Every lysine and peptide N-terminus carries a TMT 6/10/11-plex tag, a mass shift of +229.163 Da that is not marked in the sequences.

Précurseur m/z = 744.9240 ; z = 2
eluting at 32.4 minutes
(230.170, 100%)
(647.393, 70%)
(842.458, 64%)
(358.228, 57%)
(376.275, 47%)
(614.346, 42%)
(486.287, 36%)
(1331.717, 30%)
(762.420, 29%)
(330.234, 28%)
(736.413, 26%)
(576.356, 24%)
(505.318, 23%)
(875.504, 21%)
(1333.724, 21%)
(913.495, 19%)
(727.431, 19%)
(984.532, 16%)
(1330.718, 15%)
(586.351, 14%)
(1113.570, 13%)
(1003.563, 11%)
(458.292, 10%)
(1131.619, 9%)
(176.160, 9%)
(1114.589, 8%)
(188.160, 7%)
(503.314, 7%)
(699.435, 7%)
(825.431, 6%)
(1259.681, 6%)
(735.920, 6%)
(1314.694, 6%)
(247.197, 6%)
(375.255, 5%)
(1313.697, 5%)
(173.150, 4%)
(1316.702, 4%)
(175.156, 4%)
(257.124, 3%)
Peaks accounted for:
ion	m/z
y1 +K	376.275
y2 +E	505.318
y3 +A	576.356
y4 +A	647.393
y5 +D	762.420
y6 +L	875.504
y7 +Q	1003.563
y8 +Q	1131.619
b1 +Q	358.228
b2 +Q	486.287
b3 +Q	614.346
b4 +L	727.431
b5 +D	842.458
b6 +A	913.495
b7 +A	984.532
b8 +E	1113.570
y8-NH3	1114.589
b5-NH3	825.431
a1	330.234
a2	458.292
a3	586.351
a4	699.435
prec-H2O^2+	735.920
prec-NH3^2+	736.413
int(QQ)	257.124
tag ion	230.170
Possible sequences:
1. QQQLDAAEK - 0.99
Elemental formula: C58[13C]8H111N15[15N]2O21
Theoretical neutral mass: 1487.8350 Da
Explained intensity: 85%
Bonds covered: 8 of 8
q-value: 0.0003
Protein's organism: Drosophila melanogaster
Neutral mass: 1487.833 Da
Stretches of unproven order: none

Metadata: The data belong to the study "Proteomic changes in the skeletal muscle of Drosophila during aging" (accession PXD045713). Sample: Drosophila melanogaster. Recorded for this sample: run type: fraction series; strain: w1118; material: thorax (skeletal muscle), male; mixed conditions: age 1 week and 8 weeks; fraction: 4. Digestion of the proteins employed trypsin. The instrument was Orbitrap Fusion, and the fragmentation method was HCD.